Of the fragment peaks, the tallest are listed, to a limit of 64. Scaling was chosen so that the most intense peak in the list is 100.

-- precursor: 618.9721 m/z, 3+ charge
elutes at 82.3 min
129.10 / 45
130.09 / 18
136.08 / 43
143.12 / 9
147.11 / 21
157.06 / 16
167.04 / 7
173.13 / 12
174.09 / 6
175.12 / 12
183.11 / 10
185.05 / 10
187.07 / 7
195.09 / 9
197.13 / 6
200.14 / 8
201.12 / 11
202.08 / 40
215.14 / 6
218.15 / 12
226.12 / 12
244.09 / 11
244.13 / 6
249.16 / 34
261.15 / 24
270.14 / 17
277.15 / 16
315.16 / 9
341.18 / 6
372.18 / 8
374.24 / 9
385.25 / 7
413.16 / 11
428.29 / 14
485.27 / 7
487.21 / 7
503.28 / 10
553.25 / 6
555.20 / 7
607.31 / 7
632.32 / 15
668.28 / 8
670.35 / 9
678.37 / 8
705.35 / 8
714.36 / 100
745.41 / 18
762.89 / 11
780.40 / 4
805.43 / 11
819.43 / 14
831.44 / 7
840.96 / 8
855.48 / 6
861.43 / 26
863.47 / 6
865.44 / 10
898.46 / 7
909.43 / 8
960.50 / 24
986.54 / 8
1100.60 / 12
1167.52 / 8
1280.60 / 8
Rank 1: SNLDMGHNLQLEELNK (99%)
Modifications: none | Formula: C77H127N23O28S | Calculated mass: 1853.8942 Da | Precursor error: +0.2 ppm | Protein match: NAD(P)H oxidase (H2O2-forming) (MEDL_7909, A0A8S3QDP3) | Protein's organism: Mytilus edulis | Observed mass: 1853.894 Da | Residues the ladder does not order: S1-N2, D4-H7, N8-Q10
Peak assignments:
- y1-H2O, 129.10
- b2, 202.08
- y2, 261.15
- y1, 147.11
- y6, 745.41
- y1-NH3, 130.09
- y5, 632.32
- y9, 1100.60
- b4-NH3, 413.16
- y4, 503.28
- b2-NH3, 185.05
- b3, 315.16
- y3, 374.24
- internal LEE, 372.18
- y4-H2O, 485.27
- y2-NH3, 244.13
- a2, 174.09

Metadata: Sample organism: Mytilus edulis. Sample details: material: digestive gland mitochondria; extract: phosphoprotein enrichment; treatment: hypoxia-reoxygenation (10 min anoxia, 15 min reoxygenation). Enzymatic digestion was performed using trypsin. Run on Q Exactive.